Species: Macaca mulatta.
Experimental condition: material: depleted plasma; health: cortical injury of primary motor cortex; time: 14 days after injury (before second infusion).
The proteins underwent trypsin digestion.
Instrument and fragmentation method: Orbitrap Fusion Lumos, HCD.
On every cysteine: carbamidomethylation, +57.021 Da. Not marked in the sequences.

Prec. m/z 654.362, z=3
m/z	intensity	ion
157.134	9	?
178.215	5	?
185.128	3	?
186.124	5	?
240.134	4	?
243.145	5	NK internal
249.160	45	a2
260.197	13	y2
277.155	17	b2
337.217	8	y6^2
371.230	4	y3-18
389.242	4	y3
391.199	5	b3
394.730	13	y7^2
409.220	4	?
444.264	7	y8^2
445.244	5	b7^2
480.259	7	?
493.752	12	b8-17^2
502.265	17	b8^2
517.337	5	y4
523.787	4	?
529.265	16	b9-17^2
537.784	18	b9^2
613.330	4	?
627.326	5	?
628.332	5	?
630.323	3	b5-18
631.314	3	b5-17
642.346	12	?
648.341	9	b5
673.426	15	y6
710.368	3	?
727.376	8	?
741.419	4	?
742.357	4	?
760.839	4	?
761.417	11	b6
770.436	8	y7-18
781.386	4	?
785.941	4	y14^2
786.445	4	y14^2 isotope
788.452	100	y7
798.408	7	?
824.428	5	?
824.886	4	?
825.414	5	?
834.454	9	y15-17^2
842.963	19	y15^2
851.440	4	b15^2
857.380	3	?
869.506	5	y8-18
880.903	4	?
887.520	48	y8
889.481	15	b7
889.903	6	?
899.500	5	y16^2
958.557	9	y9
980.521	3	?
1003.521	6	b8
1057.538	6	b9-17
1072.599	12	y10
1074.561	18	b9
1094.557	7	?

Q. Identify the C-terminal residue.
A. Residue: lysine (K).

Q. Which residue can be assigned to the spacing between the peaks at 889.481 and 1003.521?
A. Gap 114.040: asparagine (N), residue mass 114.043.

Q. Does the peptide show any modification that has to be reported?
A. Yes, as follows: deamidation on N11.

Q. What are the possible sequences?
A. YLNKEIQNAVN(+0.98)GVKEIK (99%)

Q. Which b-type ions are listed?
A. b2, b3, b5, b6, b7, b8, b9 and b15.

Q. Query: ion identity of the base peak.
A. m/z 788.452 corresponds to y7, i.e. the last 7 residues (NGVKEIK), charge 1+.